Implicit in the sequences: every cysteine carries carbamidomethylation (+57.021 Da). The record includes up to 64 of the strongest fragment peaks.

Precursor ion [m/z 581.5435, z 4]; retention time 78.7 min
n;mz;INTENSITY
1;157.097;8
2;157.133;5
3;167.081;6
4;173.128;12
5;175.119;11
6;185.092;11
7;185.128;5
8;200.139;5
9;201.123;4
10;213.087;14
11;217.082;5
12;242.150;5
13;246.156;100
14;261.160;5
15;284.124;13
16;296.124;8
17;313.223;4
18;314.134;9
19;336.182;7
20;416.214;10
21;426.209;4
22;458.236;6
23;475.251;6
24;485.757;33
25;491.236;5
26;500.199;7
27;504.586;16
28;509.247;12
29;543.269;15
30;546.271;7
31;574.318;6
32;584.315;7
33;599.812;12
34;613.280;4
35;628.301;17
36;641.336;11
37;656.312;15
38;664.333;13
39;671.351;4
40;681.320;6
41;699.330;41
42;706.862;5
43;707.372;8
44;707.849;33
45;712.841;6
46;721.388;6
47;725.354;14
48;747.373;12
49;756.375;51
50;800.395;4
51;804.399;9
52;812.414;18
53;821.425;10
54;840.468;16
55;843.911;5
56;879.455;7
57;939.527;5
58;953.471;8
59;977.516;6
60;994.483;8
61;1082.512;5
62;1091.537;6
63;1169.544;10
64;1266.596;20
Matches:
#1 AKTDPDALPSEIDGLEGRPDAR (almost certain, 99%)
PTMs: none | Precursor error: -0.1 ppm | Bonds covered: 14 of 21 | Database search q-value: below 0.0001 | From protein: Tryptophan--tRNA ligase (trpS, Q5LWF0) | Residues: 229-250 | Protein's organism: Ruegeria pomeroyi | Neutral mass: 2322.145 Da | Stretches of unproven order: A1-K2, T3-D4, P5-A7, G14-L15, G17-R18, P19-D20
Fragment matches:
157.097 → PS-28 internal
157.133 → AL-28 internal
167.081 → PS-18 internal
175.119 → y1
185.092 → PS internal
185.128 → AL internal
200.139 → b2
213.087 → DP internal
217.082 → TD internal
246.156 → y2
284.124 → PDA internal
296.124 → TDP-18 internal
314.134 → TDP internal
336.182 → y6^2
416.214 → b4
426.209 → GRPD internal
458.236 → y4
485.757 → y9^2
504.586 → y14^3
543.269 → y10^2
599.812 → y11^2
664.333 → y12^2
671.351 → y6
681.320 → b7-18
699.330 → b7
707.849 → y13^2
747.373 → y14-18^2
756.375 → y14^2
800.395 → y7
804.399 → y15-17^2
812.414 → b8
953.471 → y9-17

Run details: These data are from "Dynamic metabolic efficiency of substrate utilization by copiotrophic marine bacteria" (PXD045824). Species in the dataset: Alteromonas macleodii and Ruegeria pomeroyi DSS-3. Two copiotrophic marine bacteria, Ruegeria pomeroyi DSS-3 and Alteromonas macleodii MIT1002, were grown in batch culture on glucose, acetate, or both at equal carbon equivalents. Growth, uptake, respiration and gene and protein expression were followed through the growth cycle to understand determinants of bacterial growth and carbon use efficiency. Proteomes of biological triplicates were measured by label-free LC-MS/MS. Conditions of this sample: strain: DSS-3; material: cells; medium: glucose + acetate. The proteins were cleaved with trypsin. Data were collected on Orbitrap Fusion.